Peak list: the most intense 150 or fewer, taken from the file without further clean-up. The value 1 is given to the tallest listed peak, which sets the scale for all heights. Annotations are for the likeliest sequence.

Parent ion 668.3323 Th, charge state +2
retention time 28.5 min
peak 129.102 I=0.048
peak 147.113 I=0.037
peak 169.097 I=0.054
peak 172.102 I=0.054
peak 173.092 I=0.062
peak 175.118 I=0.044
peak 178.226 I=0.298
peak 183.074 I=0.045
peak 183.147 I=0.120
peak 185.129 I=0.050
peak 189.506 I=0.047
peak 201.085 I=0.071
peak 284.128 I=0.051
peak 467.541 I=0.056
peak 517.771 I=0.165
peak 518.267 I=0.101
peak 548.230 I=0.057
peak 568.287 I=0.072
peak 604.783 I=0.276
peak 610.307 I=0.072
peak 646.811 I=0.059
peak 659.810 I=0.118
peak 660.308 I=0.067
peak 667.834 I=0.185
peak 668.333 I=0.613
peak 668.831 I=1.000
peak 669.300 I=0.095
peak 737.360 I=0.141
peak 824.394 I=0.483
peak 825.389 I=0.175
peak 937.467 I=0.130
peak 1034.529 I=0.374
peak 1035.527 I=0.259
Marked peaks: y1 (175.118) | y7 (737.360) | y8 (824.394) | y9 (937.467) | y10 (1034.529) | y10^2 (517.771) | y11^2 (568.287) | b2 (201.085) | b2-H2O (183.074) | b3-H2O (284.128) | a2 (173.092) | parent-NH3^2 (659.810) | parent^2 (668.333) | parent-NH3^2 isotope (660.308) | parent^2 isotope (668.831) | y10 isotope (1035.527)
Possible sequences:
#1 EATPLSGSFAEAR 99%
Formula: C57H90N16O21; Monoisotopic mass: 1334.6466 Da; Backbone bonds with an ion: 6 of 12; Protein: Uncharacterized protein (I4F81_012515, A0ACC3CIR3); Protein positions: 37-49; Measured neutral mass: 1334.650 Da; Stretches of unproven order: E1-A2, G7-A12

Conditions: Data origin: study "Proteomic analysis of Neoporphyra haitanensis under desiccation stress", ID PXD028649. Taxonomy: Pyropia haitanensis. Sample details: material: thalli; treatment: desiccation to 5% relative water content. Digestion: trypsin. Data were collected with HCD fragmentation on Orbitrap Fusion Lumos.